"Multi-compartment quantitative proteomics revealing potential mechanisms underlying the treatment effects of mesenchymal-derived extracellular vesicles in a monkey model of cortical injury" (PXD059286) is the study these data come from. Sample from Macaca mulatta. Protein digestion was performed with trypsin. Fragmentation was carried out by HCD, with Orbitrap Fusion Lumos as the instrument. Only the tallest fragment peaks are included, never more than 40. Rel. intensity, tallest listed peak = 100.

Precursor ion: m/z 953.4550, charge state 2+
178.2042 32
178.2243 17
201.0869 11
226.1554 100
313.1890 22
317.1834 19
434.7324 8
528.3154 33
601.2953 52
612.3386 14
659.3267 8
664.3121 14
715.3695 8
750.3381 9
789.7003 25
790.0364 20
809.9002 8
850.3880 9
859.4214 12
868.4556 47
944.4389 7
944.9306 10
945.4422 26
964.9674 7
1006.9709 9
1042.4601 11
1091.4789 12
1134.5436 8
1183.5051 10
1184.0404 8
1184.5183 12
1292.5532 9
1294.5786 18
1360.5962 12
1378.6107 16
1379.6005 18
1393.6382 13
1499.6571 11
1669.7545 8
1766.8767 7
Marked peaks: 201.0869 b2, 313.1890 internal SPK, 528.3154 y5, 612.3386 b6, 809.9002 y14^2, 944.4389 parent-H2O^2, 944.9306 parent-NH3^2, 1134.5436 y10, 1294.5786 y11, 1360.5962 b12-H2O, 1378.6107 b12, 1393.6382 y12
Putative peptide: AESPKVC(cam)FNEESPKIGN (prob. 90%)
Chemical formula: C81H128N22O29S; Calculated mass: 1904.8938 Da; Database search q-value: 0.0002; From protein: Alpha-albumin (EGK_15801, G7MT38); Protein positions: 580-596; Organism: Macaca mulatta; Order taken from the database: A1-E2, P4-K5, F8-S12, P13-N17